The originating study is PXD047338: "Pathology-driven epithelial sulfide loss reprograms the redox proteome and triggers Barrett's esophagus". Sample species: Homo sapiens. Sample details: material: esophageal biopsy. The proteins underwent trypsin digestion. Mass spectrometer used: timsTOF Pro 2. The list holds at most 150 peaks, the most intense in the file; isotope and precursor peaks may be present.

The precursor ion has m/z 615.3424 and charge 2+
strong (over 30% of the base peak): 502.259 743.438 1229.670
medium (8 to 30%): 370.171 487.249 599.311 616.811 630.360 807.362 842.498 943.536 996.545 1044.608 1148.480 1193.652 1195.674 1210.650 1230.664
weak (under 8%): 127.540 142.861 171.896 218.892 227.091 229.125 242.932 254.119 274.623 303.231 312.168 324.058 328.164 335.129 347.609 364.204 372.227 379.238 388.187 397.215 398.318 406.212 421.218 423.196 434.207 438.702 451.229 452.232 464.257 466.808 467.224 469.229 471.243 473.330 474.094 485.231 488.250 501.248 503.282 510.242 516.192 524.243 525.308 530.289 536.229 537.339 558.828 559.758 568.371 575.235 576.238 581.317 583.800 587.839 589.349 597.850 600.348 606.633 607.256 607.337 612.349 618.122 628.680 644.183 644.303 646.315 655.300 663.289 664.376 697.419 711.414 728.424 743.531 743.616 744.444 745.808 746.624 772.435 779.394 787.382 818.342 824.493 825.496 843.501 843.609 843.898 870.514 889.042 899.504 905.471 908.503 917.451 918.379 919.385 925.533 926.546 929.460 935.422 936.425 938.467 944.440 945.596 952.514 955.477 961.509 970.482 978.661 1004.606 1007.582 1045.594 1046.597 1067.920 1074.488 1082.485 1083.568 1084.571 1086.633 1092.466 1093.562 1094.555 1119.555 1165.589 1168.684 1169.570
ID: GGATTVLKPGNSK
Certainty: 99%
Theoretical neutral mass: 1228.6776 Da
Error: -5.9 ppm
Explained intensity: 34%
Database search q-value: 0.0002
From protein: ETS-related transcription factor Elf-1 (ELF1, P32519)
Taxon: Homo sapiens
Measured neutral mass: 1228.670 Da
Stretches of unproven order: G1-A3, P9-N11
Identified fragments: 743.44 y7+, 502.26 y5+, 943.54 y9+, 1044.61 y10+, 630.36 y6+, 370.17 b5-H2O+, 996.55 b11+, 487.25 b6+, 842.50 y8+, 925.53 y9-H2O+, 372.23 y7++, 843.50 y8+ isotope, 485.23 y5-NH3+, 1083.57 b12+, 397.22 internal KPGN, 612.35 y6-H2O+, 824.49 y8-H2O+, 388.19 b5+, 728.42 b8+, 711.41 b8-NH3+, 1084.57 b12+ isotope, 825.50 y8-H2O+ isotope, 488.25 b6+ isotope, 744.44 y7+ isotope